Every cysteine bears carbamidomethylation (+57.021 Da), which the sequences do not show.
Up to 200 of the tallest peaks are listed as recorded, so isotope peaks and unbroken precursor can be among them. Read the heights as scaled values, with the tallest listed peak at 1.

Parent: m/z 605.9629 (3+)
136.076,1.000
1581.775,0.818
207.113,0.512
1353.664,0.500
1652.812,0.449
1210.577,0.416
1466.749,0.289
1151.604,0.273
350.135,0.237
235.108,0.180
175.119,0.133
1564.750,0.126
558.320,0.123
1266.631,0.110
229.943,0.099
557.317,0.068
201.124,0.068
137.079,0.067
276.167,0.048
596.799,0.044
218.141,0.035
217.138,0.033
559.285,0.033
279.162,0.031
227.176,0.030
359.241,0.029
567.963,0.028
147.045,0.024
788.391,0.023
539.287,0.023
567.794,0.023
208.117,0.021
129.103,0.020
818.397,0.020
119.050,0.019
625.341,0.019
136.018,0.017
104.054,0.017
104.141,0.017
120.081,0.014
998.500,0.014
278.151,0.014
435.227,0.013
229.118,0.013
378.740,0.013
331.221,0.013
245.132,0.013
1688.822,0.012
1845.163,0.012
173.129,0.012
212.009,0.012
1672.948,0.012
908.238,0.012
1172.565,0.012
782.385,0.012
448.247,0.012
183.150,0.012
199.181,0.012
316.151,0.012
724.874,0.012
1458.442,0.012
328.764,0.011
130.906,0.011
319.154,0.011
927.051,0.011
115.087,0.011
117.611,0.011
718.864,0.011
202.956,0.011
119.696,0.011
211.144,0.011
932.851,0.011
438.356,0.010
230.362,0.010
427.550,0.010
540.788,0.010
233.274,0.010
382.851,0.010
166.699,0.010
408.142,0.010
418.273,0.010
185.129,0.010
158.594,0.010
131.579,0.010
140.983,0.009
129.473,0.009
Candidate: YADLSDAANRNHEALR
Estimated confidence: very strong
Calculated monoisotopic mass: 1814.8660 Da | Explained intensity: 76% | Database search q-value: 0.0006 | Residues whose order the peaks leave open: A8-N9, R10-N11, H12-E13, A14-L15
Fragment assignments:
175.119	y1+ +R
359.241	y3+ +AL
625.341	y5+ +HE
448.247	y7++ +RN
540.788	y9++ +AN
1151.604	y10+ +A
1266.631	y11+ +D
1353.664	y12+ +S
1466.749	y13+ +L
1581.775	y14+ +D
1652.812	y15+ +A
235.108	b2+ +YA
350.135	b3+ +D
567.794	y10-NH3++
724.874	y13-H2O++
1564.750	y14-NH3+
782.385	y14-H2O++
818.397	y15-NH3++
207.113	a2+
173.129	internal-LS-CO
185.129	internal-AL
201.124	internal-LS
229.118	internal-DL
316.151	internal-DLS
136.076	imm(Y)
137.079	imm(Y) 13C
208.117	a2+ 13C

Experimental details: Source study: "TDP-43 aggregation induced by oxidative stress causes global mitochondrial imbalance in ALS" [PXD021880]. Species of origin: Mus musculus. The digestion used trypsin. Source instrument: Q Exactive HF. The software merged each recognised isotope cluster into one peak at charge 1.